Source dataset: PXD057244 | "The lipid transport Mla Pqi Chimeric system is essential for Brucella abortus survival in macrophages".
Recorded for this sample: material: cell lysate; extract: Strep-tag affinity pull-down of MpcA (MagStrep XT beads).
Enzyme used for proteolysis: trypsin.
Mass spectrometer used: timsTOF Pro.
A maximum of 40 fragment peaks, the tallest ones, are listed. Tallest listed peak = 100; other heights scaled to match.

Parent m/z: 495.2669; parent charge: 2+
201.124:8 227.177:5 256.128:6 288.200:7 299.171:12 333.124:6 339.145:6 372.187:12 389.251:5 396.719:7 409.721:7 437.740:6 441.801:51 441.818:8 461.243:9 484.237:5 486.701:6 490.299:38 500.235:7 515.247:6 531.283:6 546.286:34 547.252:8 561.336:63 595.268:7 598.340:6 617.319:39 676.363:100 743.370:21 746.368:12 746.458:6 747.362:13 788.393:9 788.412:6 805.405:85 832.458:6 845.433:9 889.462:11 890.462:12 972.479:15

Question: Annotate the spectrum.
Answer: 288.20: y2+ +IR, 389.25: y3+ +T, 490.30: y4+ +T, 561.34: y5+ +A, 676.36: y6+ +D, 805.41: y7+ +E, 500.24: b5+

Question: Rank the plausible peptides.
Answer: ALEDATTIR
Assignment confidence: 99%
Close rivals: none in contention

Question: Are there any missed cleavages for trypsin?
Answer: There are none.

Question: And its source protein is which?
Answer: NADH:ubiquinone reductase (non-electrogenic) (BruAb2_0744, Q577N8), residues 129 to 137.

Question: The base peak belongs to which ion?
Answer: Ion: y6+. m/z: 676.363. Corresponds to the last 6 residues (DATTIR), charge 1+.